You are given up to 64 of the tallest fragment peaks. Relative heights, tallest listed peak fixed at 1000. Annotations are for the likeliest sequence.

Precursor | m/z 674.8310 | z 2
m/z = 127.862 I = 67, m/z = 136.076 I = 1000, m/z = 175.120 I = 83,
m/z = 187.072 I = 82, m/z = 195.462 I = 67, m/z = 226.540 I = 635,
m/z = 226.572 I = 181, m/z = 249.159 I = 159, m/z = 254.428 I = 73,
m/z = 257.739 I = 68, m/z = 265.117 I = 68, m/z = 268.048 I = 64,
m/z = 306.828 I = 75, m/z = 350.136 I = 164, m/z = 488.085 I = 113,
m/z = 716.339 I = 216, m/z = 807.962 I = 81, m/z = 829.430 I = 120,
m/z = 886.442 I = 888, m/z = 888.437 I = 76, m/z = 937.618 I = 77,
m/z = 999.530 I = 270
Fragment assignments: 175.120 y1, 716.339 y5, 829.430 y6, 886.442 y7, 999.530 y8, 187.072 b2, 350.136 b3, 136.076 imm(Y)
Best candidate: ADYIGINYYTR
Match confidence: secure, 99%
Modified residues: none
Formula: C62H89N15O19
Theoretical neutral mass: 1347.6459 Da
Precursor error: +1.1 ppm
Bonds covered: 6 of 10
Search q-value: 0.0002
Source protein: Beta-glucosidase/6-phospho-beta-glucosidase/beta-galactosidase (SAMN02745226_00405, A0A1M7S144)
Location: 285-295
Order not fixed by the main ion series: A1-D2, N7-T10

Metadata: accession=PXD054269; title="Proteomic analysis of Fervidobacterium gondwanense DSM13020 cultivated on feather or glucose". Species: Fervidobacterium gondwanense DSM 13020. Recorded for this sample: strain: DSM 13020; genome: CP126501. Cleavage enzyme: trypsin. The peptides were measured on Orbitrap Exploris 480.